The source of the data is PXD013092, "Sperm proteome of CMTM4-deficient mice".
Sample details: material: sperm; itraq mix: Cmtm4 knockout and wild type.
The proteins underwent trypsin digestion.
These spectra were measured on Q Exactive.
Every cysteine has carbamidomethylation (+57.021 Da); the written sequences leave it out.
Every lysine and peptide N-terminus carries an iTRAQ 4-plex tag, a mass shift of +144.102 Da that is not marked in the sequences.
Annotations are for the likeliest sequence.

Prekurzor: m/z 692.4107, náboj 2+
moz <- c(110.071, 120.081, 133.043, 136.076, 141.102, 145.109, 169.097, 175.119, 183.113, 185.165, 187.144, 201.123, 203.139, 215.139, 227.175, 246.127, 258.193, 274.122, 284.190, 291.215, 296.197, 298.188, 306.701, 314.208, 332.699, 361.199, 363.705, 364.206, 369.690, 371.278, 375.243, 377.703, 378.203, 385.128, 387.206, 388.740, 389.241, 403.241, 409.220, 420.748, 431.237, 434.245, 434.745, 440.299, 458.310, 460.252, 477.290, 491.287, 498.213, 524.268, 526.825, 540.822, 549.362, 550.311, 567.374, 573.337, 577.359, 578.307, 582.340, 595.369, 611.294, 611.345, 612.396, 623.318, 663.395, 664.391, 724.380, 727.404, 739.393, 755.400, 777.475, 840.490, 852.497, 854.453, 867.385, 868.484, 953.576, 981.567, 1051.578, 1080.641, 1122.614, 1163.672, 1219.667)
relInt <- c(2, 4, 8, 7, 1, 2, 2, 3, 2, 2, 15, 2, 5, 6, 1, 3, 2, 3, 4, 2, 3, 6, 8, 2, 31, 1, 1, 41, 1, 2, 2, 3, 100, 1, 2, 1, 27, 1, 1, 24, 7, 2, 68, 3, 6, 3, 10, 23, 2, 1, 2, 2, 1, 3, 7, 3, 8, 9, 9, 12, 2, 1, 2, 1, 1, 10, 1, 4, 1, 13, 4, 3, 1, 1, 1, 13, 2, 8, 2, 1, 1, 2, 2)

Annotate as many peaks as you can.
110.071 (Imm-H), 133.043 (Imm-C(cam)), 145.109 (cleaved tag), 183.113 (int LS-H2O), 187.144 (int TL-CO), 201.123 (int LS), 203.139 (y2), 215.139 (int TL), 227.175 (int LL), 246.127 (int CL-CO), 258.193 (b1), 274.122 (int CL), 296.197 (int LVT-H2O), 314.208 (int LVT), 371.278 (b2), 378.203 (b5^2), 385.128 (int SHC), 387.206 (int CLL), 434.745 (b6^2), 440.299 (b3-H2O), 458.310 (b3), 491.287 (b7^2), 498.213 (int LSHC), 524.268 (int HCLL), 540.822 (b8^2), 567.374 (a4), 577.359 (b4-H2O), 582.340 (b9-H2O^2), 595.369 (b4), 727.404 (a5), 755.400 (b5), 840.490 (a6), 868.484 (b6), 953.576 (a7), 981.567 (b7), 1080.641 (b8), 1163.672 (b9-H2O)

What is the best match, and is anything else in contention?
LLSHCLLVTLA (prob. 99%)

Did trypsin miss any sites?
No site was missed.

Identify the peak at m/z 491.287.
That's b7^2 at m/z 491.287, in other words the first 7 residues (LLSHCLL), charge 2+.

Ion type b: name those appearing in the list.
b1, b2, b3, b4, b5, b6, b7 and b8.

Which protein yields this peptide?
Hemoglobin subunit alpha (Hba, P01942), residues 101 to 111 (not unique: other genes encoding it, 7).